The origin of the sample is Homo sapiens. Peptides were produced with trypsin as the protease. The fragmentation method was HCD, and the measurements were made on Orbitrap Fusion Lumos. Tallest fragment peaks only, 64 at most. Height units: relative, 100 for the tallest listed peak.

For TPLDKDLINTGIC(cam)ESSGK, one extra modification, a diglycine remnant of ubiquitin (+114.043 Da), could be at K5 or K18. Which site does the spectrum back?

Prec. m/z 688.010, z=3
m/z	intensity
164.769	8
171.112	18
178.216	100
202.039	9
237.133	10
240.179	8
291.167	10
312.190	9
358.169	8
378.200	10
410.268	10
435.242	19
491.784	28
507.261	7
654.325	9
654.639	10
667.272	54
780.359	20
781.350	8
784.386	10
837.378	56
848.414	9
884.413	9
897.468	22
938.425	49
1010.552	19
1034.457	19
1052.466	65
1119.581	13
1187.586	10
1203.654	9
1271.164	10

The modification lies on K5, hence TPLDK(gg)DLINTGIC(cam)ESSGK. What is seen for y6+ at 667.272, y8+ at 837.378 and y9+ at 938.425 fits K5 and does not fit K18.

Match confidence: 99%
Annotated peaks:
291.17 y3+
378.20 y4+
667.27 y6+
780.36 y7+
837.38 y8+
938.43 y9+
1052.47 y10+
654.33 y17+++
312.19 b3+
784.39 b6+
897.47 b7+
1010.55 b8+
1034.46 y10-H2O+
171.11 a2+